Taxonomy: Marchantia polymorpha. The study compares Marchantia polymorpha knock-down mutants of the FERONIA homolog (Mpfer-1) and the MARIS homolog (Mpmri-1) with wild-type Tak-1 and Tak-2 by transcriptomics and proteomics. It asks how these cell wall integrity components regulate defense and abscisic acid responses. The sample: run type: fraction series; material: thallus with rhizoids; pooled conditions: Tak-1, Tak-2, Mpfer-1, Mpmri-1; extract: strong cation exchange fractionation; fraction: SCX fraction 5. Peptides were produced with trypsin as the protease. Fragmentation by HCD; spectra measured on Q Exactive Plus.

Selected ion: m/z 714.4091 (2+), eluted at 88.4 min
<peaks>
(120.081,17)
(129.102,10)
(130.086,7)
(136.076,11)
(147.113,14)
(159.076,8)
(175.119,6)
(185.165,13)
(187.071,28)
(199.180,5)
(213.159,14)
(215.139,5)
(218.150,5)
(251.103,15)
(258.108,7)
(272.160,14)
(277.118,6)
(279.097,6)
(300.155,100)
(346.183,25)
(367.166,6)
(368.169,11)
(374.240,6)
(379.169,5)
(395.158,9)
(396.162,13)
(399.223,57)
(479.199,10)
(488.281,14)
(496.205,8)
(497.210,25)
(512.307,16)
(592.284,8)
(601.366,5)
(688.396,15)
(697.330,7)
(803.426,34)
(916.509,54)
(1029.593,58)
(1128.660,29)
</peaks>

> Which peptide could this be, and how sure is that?
#1 DAIVIIDSLNNIK (almost certain)

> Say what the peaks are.
129.102 = y1-H2O | 130.086 = y1-NH3 | 147.113 = y1 | 159.076 = a2 | 185.165 = int. IV-CO | 187.071 = b2 | 213.159 = int. IV | 272.160 = a3 | 300.155 = b3 | 374.240 = y3 | 399.223 = b4 | 488.281 = y4 | 512.307 = b5 | 601.366 = y5 | 688.396 = y6 | 803.426 = y7 | 916.509 = y8 | 1029.593 = y9 | 1128.660 = y10

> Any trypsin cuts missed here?
No, none.

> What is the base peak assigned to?
m/z 300.155 = b3; the first 3 residues (DAI), charge 1+.

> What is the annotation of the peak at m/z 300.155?
mz=300.155; ion=b3; description=the first 3 residues (DAI), charge 1+

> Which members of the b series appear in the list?
b2, b3, b4 and b5.